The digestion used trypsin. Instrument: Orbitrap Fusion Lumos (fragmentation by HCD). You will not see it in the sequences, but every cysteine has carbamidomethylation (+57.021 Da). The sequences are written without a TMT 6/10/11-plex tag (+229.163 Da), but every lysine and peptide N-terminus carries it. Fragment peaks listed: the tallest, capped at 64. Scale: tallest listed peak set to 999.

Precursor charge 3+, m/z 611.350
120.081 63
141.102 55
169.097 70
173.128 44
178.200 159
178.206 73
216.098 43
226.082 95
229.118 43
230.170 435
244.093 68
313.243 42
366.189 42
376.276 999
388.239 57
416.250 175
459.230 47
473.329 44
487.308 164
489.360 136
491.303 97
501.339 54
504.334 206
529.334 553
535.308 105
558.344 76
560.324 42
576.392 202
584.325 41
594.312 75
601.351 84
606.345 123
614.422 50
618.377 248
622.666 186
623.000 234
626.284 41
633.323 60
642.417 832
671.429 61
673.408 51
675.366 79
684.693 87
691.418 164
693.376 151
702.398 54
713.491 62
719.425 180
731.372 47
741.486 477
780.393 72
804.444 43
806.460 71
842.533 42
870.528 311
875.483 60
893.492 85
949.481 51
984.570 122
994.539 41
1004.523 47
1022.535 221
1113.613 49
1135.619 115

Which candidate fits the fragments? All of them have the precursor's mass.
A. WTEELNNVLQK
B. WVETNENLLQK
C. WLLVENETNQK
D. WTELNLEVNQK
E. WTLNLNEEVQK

The answer is C. Count the b and y ions that match: 4 for A, 3 for B, 11 for C, 4 for D and 3 for E.

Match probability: 99%
Identified fragments: 216.10 internal-TN; 226.08 internal-EN-H2O; 229.12 internal-VE; 230.17 cleaved tag; 244.09 internal-EN; 376.28 y1; 416.25 b1; 487.31 y2-NH3; 501.34 a2; 504.33 y2; 529.33 b2; 601.35 y3-NH3; 614.42 a3; 618.38 y3; 642.42 b3; 702.40 y4-NH3; 713.49 a4; 719.43 y4; 741.49 b4; 842.53 a5; 870.53 b5; 984.57 b6; 1113.61 b7